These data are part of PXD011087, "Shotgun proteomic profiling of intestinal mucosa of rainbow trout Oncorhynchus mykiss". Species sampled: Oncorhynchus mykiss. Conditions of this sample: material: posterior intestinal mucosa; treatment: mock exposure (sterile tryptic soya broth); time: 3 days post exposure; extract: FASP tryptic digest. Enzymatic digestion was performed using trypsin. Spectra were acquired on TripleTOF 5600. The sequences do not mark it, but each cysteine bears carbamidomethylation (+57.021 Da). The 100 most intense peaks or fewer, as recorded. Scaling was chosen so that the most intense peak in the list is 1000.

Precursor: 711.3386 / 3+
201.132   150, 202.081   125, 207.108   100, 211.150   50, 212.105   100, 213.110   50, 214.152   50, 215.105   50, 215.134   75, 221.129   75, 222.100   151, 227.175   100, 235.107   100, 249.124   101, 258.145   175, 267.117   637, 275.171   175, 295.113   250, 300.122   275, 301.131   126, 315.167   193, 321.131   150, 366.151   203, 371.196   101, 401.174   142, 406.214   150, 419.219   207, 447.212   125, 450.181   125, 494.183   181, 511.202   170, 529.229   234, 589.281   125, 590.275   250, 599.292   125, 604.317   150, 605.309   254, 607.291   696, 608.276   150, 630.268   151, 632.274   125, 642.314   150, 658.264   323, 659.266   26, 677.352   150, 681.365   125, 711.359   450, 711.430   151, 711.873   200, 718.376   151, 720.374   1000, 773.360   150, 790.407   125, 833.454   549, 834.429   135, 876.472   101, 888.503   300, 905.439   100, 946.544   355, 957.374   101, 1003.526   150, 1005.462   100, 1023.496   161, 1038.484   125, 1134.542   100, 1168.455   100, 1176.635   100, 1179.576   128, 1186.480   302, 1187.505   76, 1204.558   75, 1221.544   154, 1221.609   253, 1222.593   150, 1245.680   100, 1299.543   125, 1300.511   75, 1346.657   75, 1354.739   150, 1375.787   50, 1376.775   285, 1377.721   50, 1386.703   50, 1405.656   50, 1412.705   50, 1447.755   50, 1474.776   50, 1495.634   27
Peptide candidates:
#1 MYAYEPSDTQLLLSNMQK (99%)
Elemental formula: C93H146N22O31S2 | Calculated monoisotopic mass: 2130.9966 Da | Cleavages seen: 11 of 17 | Observed mass: 2130.994 Da | Residues whose order the peaks leave open: M1-Y2, Y4-E5, S7-D8, T9-Q10, S14-N15, Q17-K18
Peak assignments: y2+ 275.171, y3+ 406.214, y5+ 607.291, y6+ 720.374, y7+ 833.454, y8+ 946.544, y12+ 1377.721, y13+ 1474.776, b2+ 295.113, b3+ 366.151, b5+ 658.264, b8+ 957.374, b10+ 1186.480, y2-NH3+ 258.145, y5-H2O+ 589.281, b4-H2O+ 511.202, b10-H2O+ 1168.455, a2+ 267.117, int. PSD 300.122, int. LSN 315.167, int. PSDTQ 529.229, int. PSDTQL 642.314, b5+ isotope 659.266